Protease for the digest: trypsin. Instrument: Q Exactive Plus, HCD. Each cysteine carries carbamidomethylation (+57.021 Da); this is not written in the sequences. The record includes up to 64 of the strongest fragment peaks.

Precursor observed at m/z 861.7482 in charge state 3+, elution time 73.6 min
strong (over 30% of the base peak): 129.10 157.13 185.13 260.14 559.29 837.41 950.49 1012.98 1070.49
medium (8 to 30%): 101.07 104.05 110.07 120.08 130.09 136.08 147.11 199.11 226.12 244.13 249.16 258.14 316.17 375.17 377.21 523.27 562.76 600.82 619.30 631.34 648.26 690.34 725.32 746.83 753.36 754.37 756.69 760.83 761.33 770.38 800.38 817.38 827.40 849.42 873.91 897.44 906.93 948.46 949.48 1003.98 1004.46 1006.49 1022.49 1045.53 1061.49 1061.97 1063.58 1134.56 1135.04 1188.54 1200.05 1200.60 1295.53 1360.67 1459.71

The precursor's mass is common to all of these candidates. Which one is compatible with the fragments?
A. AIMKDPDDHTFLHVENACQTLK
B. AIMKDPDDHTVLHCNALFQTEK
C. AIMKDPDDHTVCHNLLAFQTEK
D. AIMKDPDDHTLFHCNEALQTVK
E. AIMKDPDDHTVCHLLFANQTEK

E - AIMKDPDDHTVCHLLFANQTEK.

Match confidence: firm
Peak labels: 101.07 = imm Q | 104.05 = imm M | 110.07 = imm H | 120.08 = imm F | 129.10 = y1-H2O | 130.09 = y1-NH3 | 147.11 = y1 | 157.13 = a2 | 185.13 = b2 | 244.13 = y4-H2O^2+ | 258.14 = y2-H2O | 260.14 = int(MK) | 316.17 = b3 | 375.17 = int(MKD) | 377.21 = y3 | 559.29 = b5 | 562.76 = b10^2+ | 600.82 = y10^2+ | 619.30 = y5 | 690.34 = y6 | 753.36 = b7-H2O | 756.69 = y19^3+ | 760.83 = b13^2+ | 800.38 = y20^3+ | 817.38 = b14^2+ | 837.41 = y7 | 849.42 = y14^2+ | 873.91 = b15^2+ | 906.93 = y15^2+ | 950.49 = y8 | 1003.98 = y17-H2O^2+ | 1004.46 = y17-NH3^2+ | 1012.98 = y17^2+ | 1061.49 = y18-H2O^2+ | 1061.97 = y18-NH3^2+ | 1063.58 = y9 | 1070.49 = y18^2+ | 1134.56 = y19^2+ | 1200.05 = y20^2+ | 1360.67 = y11 | 1459.71 = y12